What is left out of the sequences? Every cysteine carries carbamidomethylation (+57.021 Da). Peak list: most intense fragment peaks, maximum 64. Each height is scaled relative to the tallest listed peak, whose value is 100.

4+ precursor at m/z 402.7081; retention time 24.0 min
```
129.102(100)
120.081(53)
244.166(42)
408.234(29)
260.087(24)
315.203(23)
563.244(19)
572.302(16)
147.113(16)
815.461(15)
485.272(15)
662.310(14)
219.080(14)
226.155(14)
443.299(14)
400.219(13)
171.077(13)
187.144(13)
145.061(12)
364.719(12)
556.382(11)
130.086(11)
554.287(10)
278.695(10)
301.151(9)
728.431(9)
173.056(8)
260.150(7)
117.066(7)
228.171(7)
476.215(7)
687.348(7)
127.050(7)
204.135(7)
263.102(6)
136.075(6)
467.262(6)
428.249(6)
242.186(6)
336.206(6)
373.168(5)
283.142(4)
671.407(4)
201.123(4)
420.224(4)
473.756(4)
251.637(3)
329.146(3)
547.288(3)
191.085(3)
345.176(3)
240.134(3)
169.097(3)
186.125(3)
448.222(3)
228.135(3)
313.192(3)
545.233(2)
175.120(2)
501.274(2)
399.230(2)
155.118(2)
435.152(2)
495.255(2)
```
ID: VKGDFDMSGDLKAPK - 99%
Modified residues: none | Chemical formula: C70H114N18O23S | Mass error: +0.5 ppm | Share of listed intensity explained: 75% | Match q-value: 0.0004
Fragment matches:
m/z 129.102: y1-H2O
m/z 120.081: immonium F
m/z 244.166: y2
m/z 408.234: y8 2+
m/z 260.087: internal SGD
m/z 315.203: y3
m/z 147.113: y1
m/z 815.461: y8
m/z 662.310: b6
m/z 219.080: internal MS
m/z 226.155: y2-H2O
m/z 443.299: y4
m/z 400.219: b4
m/z 145.061: internal SG
m/z 364.719: y7 2+
m/z 556.382: y5
m/z 130.086: y1-NH3
m/z 278.695: y5 2+
m/z 301.151: internal KGD
m/z 728.431: y7
m/z 173.056: internal GD
m/z 117.066: internal SG-CO
m/z 228.171: b2
m/z 127.050: internal SG-H2O
m/z 263.102: internal DF
m/z 428.249: internal DLKA
m/z 242.186: internal LK
m/z 336.206: y6 2+
m/z 671.407: y6
m/z 473.756: y9 2+
m/z 547.288: b5
m/z 191.085: internal MS-CO
m/z 169.097: internal AP
m/z 186.125: internal KG
m/z 448.222: internal KGDF
m/z 399.230: y8-H2O 2+
m/z 435.152: internal GDFD

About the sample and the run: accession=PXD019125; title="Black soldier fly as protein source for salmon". Derived from Salmo salar. Digested with trypsin. Spectra from Q Exactive, fragmentation method HCD.